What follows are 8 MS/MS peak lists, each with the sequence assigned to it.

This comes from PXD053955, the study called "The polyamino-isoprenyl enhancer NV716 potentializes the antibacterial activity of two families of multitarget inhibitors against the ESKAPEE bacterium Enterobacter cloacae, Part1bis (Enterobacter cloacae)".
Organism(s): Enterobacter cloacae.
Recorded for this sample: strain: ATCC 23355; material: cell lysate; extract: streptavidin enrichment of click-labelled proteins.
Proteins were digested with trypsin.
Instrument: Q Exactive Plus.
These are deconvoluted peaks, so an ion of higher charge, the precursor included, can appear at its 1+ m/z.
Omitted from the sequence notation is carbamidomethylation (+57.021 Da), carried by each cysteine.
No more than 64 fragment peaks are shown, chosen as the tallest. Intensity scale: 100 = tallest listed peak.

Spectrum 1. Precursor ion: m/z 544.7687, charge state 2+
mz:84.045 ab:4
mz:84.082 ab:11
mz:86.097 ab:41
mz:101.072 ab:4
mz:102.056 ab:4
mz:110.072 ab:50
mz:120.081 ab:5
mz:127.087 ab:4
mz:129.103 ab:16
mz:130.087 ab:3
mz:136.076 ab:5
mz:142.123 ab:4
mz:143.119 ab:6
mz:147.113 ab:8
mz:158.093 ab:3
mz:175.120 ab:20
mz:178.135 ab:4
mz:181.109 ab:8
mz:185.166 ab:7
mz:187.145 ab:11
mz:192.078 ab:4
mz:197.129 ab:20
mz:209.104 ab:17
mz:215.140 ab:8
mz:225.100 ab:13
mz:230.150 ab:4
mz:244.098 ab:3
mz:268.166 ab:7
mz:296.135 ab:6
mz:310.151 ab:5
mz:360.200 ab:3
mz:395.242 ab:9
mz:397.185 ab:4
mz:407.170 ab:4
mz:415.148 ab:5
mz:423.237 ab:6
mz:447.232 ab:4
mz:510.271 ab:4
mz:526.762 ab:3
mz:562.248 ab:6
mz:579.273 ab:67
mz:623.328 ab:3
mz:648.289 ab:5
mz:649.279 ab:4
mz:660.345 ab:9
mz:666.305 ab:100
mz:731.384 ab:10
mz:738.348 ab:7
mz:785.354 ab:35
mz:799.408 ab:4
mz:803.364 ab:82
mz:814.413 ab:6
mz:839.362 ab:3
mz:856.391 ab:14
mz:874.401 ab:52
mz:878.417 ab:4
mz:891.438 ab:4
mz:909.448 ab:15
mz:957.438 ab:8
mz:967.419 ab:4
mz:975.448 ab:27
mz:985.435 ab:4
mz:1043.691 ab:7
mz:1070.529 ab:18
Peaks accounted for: imm. L/I (86.097) | imm. H (110.072) | imm. F (120.081) | y1-NH3 (158.093) | y1 (175.120) | internal AH-CO (181.109) | a2 (187.145) | b2-H2O (197.129) | internal AH (209.104) | b2 (215.140) | internal HS (225.100) | b3-H2O (268.166) | internal AHS (296.135) | internal TAH (310.151) | a4 (395.242) | internal TAHS (397.185) | b4 (423.237) | b5 (510.271) | y4-NH3 (562.248) | y4 (579.273) | y5-H2O (648.289) | y5-NH3 (649.279) | y5 (666.305) | y6-H2O (785.354) | y6 (803.364) | y7-H2O (856.391) | y7 (874.401) | y8-H2O (957.438) | y8 (975.448)
What it could be: {"LTAHSPCFR": "99%"}
Modified residues: only the fixed ones
Theoretical neutral mass: 1087.5233 Da
Organism: Enterobacter cloacae
Measured neutral mass: 1087.523 Da

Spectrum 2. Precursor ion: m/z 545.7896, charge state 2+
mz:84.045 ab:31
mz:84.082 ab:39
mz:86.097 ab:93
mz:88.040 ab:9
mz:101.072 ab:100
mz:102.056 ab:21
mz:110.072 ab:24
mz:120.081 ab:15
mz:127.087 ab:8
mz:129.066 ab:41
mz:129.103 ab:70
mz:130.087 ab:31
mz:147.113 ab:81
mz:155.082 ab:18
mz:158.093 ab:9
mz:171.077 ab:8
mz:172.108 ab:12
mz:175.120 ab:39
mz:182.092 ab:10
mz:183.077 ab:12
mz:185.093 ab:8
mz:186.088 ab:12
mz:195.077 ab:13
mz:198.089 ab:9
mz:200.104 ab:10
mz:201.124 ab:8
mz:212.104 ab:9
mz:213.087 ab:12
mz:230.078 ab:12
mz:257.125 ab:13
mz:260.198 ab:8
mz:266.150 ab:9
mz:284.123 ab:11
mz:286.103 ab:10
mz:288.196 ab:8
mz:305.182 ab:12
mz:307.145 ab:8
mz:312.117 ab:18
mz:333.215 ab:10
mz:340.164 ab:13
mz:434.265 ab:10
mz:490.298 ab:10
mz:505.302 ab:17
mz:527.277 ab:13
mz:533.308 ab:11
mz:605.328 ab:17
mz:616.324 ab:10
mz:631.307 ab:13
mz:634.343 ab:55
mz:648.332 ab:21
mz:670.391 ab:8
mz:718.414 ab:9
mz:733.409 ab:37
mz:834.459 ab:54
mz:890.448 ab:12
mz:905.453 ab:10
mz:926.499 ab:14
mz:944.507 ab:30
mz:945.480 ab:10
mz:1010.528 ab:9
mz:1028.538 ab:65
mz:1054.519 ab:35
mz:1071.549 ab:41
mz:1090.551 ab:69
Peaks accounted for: imm. E-H2O (84.045) | imm. K-NH3 (84.082) | a2 (101.072) | imm. E (102.056) | b2 (129.066) | y1-H2O (129.103) | y1-NH3 (130.087) | y1 (147.113) | b3 (257.125) | y3 (333.215) | b4-H2O (340.164) | y4 (434.265) | y5 (505.302) | y6 (634.343) | y7 (733.409) | y8 (834.459) | y9-H2O (944.507)
What it could be: {"GAQTVEATSVK": "99%"}
Modified residues: none
Theoretical neutral mass: 1089.5666 Da
Measured neutral mass: 1089.565 Da

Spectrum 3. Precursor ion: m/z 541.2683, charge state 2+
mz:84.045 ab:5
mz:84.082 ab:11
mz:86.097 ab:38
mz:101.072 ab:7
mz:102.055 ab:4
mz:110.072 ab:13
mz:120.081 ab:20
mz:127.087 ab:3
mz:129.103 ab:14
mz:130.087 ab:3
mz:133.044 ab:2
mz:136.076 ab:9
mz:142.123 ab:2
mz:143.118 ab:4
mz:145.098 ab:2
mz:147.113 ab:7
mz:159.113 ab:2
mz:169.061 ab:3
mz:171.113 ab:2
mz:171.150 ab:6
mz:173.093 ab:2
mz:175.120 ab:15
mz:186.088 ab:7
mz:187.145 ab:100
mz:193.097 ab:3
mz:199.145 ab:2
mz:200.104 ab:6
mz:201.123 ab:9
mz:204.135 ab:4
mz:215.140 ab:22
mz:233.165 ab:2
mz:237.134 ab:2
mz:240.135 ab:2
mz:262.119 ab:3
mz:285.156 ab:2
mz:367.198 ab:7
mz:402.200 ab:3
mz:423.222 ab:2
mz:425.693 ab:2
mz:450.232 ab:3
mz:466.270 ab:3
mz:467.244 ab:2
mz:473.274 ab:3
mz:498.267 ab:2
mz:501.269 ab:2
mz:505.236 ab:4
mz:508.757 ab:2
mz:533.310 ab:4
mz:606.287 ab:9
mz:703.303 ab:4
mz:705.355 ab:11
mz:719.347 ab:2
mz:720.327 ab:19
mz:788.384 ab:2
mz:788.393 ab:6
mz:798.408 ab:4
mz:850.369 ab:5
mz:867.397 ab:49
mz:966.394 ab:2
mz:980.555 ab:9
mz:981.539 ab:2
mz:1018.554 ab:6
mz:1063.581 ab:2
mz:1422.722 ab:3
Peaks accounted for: imm. L/I (86.097) | imm. F (120.081) | y1 (175.120) | a2 (187.145) | b2 (215.140) | internal FN (262.119) | y7-NH3 2+ (425.693) | y4 (505.236) | y5 (606.287) | y6-NH3 (703.303) | y6 (720.327) | y7-NH3 (850.369) | y7 (867.397)
What it could be: {"TLFNTNTDR": "99%"}
Modified residues: none
Theoretical neutral mass: 1080.5200 Da
Organism: Enterobacter cloacae
Measured neutral mass: 1080.522 Da

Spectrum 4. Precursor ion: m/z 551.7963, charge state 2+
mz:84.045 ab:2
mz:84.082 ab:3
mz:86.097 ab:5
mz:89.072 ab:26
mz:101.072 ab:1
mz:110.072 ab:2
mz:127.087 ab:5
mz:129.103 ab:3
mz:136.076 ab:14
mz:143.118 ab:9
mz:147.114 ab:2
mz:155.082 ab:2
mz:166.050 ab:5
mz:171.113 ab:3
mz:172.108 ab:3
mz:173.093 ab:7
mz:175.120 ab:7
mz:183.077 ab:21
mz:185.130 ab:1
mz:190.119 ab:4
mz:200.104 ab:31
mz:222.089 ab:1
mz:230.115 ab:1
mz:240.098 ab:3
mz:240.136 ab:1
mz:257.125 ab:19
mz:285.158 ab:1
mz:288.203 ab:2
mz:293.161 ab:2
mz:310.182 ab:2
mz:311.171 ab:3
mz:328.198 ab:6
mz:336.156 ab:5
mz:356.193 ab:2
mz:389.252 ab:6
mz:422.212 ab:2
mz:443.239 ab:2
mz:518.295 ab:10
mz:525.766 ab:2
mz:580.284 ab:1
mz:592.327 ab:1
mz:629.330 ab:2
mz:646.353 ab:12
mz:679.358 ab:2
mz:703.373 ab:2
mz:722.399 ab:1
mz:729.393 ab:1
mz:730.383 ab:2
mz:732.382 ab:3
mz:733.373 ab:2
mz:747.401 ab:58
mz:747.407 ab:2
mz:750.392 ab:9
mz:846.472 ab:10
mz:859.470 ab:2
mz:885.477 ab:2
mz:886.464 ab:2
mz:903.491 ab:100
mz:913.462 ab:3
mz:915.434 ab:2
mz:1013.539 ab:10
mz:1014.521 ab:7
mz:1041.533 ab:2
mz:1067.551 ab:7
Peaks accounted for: imm. E-H2O (84.045) | imm. L/I (86.097) | imm. Q (101.072) | a2 (172.108) | y1 (175.120) | b2-NH3 (183.077) | b2 (200.104) | internal TQ (230.115) | b3-NH3 (240.098) | b3 (257.125) | internal QGV (285.158) | y2 (288.203) | a4 (328.198) | b4 (356.193) | y3 (389.252) | y4 (518.295) | y5-NH3 (629.330) | y5 (646.353) | y6-H2O (729.393) | y6 (747.401) | y7 (846.472) | y8-H2O (885.477) | y8-NH3 (886.464) | y8 (903.491) | y9-H2O (1013.539) | y9-NH3 (1014.521)
What it could be: {"AQGVTQETLR": "99%"}
Modified residues: none
Theoretical neutral mass: 1101.5778 Da
Measured neutral mass: 1101.578 Da

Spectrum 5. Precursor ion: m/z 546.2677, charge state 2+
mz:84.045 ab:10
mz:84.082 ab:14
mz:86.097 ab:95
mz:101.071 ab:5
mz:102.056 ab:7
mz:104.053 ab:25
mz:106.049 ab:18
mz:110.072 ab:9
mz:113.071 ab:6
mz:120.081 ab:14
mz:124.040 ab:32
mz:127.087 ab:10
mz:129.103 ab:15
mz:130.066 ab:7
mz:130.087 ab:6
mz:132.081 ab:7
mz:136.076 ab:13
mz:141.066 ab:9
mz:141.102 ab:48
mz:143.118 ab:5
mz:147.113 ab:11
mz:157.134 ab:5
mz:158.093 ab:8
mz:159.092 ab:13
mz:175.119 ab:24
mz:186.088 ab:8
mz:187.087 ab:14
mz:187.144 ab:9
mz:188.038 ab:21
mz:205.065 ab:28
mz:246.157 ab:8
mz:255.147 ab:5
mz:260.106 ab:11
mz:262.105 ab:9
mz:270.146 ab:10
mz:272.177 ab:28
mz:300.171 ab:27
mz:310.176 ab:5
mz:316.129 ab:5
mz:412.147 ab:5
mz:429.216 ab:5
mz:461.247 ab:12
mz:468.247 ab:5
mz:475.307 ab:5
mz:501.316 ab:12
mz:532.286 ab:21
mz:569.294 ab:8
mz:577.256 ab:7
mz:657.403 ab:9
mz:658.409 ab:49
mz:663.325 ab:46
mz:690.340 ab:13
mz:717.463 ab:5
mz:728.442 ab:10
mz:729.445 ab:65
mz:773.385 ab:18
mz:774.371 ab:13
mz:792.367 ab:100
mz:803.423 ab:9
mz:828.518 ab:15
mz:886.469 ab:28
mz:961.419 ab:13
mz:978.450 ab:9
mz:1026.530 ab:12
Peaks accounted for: imm. E-H2O (84.045) | imm. L/I (86.097) | imm. E (102.056) | imm. M (104.053) | y1-NH3 (158.093) | imm. W (159.092) | y1 (175.119) | internal AN (186.088) | a2 (272.177) | b2 (300.171) | internal WE (316.129) | b3 (429.216) | y4 (461.247) | y5 (532.286) | y6 (663.325) | y7 (792.367) | y8-NH3 (961.419) | y8 (978.450)
What it could be: {"LWEMAANTR": "99%"}
Modified residues: none
Theoretical neutral mass: 1090.5230 Da
Measured neutral mass: 1090.521 Da

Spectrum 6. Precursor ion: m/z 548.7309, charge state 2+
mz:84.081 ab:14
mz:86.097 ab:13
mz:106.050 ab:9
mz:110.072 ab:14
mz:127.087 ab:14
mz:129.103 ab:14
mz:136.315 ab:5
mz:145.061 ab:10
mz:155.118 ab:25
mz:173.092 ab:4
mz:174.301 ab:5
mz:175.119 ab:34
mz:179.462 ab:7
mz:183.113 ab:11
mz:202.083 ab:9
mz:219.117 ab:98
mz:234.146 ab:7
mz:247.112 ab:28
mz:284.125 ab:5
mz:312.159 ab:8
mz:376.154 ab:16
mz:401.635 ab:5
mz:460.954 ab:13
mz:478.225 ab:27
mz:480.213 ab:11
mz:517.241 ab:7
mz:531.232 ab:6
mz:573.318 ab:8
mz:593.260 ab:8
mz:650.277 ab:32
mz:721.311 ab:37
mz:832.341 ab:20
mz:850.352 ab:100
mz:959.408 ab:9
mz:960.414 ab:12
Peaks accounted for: y1 (175.119) | b2-CH4SO (183.113) | a2 (219.117) | b2 (247.112) | b3-CH4SO (312.159) | b3 (376.154) | y4 (478.225) | y5 (593.260) | y6 (650.277) | y7 (721.311) | y8-H2O (832.341) | y8 (850.352)
What it could be: {"M[Oxidation]VEAGDTSDR": "99%"}
Modified residues: oxidation on M1
Theoretical neutral mass: 1095.4503 Da
Organism: Enterobacter cloacae
Measured neutral mass: 1095.447 Da

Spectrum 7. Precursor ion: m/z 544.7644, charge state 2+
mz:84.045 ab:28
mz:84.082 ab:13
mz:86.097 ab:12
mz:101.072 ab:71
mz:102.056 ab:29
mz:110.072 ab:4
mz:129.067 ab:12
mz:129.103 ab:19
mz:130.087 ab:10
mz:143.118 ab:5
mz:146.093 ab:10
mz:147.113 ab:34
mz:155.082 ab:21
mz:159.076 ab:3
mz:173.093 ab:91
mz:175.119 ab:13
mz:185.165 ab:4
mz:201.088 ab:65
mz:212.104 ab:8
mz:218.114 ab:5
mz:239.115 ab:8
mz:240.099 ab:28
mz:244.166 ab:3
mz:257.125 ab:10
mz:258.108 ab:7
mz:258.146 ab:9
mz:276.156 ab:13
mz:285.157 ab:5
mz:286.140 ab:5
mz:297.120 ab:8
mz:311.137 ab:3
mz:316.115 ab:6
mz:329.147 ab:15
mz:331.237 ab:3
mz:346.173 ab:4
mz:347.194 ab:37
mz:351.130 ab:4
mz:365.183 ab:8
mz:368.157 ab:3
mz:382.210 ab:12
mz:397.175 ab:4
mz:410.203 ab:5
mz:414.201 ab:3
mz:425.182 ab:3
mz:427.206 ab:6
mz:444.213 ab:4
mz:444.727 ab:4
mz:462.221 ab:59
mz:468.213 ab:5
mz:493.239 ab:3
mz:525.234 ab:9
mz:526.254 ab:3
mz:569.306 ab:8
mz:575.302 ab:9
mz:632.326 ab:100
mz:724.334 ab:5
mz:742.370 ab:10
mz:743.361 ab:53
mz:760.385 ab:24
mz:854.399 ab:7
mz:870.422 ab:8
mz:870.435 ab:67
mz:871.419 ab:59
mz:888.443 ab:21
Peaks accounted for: imm. E-H2O (84.045) | imm. K-NH3 (84.082) | imm. L/I (86.097) | imm. Q (101.072) | imm. E (102.056) | y1-H2O (129.103) | y1-NH3 (130.087) | y1 (147.113) | a2 (173.093) | b2 (201.088) | internal EQ-H2O (240.099) | internal QQ (257.125) | internal EQ (258.108) | y2-H2O (258.146) | y2 (276.156) | internal GID (286.140) | b3-H2O (311.137) | internal DAE (316.115) | b3 (329.147) | y3 (347.194) | internal QGID (414.201) | y4-H2O (444.213) | y8 2+ (444.727) | y4 (462.221) | y5 (575.302) | y6 (632.326) | b7-H2O (724.334) | y7-H2O (742.370) | y7-NH3 (743.361) | y7 (760.385) | y8-H2O (870.435) | y8-NH3 (871.419) | y8 (888.443)
What it could be: {"AEQQGIDAEK": "99%"}
Modified residues: none
Theoretical neutral mass: 1087.5146 Da
Measured neutral mass: 1087.514 Da

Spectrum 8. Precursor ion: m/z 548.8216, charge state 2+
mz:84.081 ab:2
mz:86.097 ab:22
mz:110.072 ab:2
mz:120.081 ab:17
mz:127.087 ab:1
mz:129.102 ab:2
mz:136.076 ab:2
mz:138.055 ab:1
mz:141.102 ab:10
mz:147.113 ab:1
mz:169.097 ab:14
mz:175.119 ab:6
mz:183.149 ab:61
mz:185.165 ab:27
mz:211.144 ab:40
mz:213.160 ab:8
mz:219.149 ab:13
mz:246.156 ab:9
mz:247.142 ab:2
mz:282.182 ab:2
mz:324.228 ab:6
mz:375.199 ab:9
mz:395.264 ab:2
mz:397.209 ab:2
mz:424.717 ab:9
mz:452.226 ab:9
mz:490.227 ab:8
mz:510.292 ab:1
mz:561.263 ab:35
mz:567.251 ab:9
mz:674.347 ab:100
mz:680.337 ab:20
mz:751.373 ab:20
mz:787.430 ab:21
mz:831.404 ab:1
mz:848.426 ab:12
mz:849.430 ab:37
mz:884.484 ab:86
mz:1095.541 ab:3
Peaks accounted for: imm. L/I (86.097) | y1 (175.119) | internal PI-CO (183.149) | a2 (185.165) | internal PI (211.144) | b2 (213.160) | y2 (246.156) | internal PII (324.228) | y3 (375.199) | internal PIIA (395.264) | y4 (490.227) | internal PIIAD (510.292) | y5 (561.263) | y6 (674.347) | y7 (787.430) | y8 (884.484)
What it could be: {"LVPIIADEAR": "99%"}
Modified residues: none
Theoretical neutral mass: 1095.6288 Da
Measured neutral mass: 1095.629 Da